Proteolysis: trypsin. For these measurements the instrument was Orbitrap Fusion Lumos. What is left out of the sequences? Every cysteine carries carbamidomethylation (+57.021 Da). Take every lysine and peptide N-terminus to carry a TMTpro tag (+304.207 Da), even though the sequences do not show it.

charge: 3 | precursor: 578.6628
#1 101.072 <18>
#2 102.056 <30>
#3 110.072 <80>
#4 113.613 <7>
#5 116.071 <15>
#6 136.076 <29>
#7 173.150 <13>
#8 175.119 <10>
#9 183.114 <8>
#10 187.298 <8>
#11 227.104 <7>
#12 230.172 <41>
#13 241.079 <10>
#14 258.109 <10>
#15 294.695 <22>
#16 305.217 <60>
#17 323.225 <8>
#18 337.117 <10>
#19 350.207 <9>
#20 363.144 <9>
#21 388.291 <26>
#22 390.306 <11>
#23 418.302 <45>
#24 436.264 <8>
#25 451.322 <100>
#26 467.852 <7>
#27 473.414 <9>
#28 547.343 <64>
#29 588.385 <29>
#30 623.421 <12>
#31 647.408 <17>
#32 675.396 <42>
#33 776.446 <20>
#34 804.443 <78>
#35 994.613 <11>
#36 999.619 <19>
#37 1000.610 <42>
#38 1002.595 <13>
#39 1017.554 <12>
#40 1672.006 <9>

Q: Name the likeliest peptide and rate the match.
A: LEQEVNEHK 99%

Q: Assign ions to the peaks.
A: 451.322 -> y1 | 588.385 -> y2 | 294.695 -> y2++ | 418.302 -> b1 | 547.343 -> b2 | 675.396 -> b3 | 804.443 -> b4 | 1017.554 -> b6 | 350.207 -> y3-H2O++ | 390.306 -> a1 | 647.408 -> a3 | 776.446 -> a4 | 258.109 -> int. EQ | 101.072 -> Q immonium | 102.056 -> E immonium | 110.072 -> H immonium | 305.217 -> intact tag